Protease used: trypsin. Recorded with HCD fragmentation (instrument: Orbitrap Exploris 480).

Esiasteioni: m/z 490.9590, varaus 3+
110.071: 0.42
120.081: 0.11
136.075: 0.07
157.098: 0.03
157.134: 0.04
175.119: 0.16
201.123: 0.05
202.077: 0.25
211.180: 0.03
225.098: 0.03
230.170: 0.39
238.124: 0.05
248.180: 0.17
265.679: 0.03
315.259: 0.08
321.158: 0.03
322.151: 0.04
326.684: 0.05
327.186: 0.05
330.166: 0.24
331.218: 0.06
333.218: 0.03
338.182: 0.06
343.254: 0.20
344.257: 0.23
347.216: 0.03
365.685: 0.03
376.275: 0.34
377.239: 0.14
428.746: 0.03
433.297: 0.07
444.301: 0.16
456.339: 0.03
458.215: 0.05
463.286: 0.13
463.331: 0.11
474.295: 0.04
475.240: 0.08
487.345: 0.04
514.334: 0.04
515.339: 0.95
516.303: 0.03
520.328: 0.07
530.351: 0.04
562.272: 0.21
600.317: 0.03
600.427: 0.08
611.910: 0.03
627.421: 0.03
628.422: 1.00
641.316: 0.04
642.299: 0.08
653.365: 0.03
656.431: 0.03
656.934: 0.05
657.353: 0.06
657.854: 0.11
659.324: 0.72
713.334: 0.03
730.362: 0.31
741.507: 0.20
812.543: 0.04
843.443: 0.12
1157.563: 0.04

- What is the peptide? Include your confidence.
  (+229.16)-TLAIIAPSHYR, probability 0.99

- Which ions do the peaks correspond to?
  175.119 y1+
338.182 y2+
475.240 y3+
238.124 y3++
562.272 y4+
659.324 y5+
330.166 y5++
730.362 y6+
365.685 y6++
843.443 y7+
331.218 b1+
444.301 b2+
515.339 b3+
628.422 b4+
741.507 b5+
812.543 b6+
321.158 y2-NH3+
458.215 y3-NH3+
641.316 y5-H2O+
642.299 y5-NH3+
713.334 y6-NH3+
487.345 a3+
600.427 a4+
225.098 SH internal
322.151 PSH internal
110.071 immonium H
136.075 immonium Y
230.170 whole tag

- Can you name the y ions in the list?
  y1, y2, y3, y4, y5, y6 and y7.

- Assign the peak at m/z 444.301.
  The ion b2+ gives the peak at m/z 444.301; it corresponds to the first 2 residues (TL), charge 1+.

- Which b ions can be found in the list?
  b1, b2, b3, b4, b5 and b6.

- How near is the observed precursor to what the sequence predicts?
  theoretical_mz=490.9592; error=-0.4 ppm.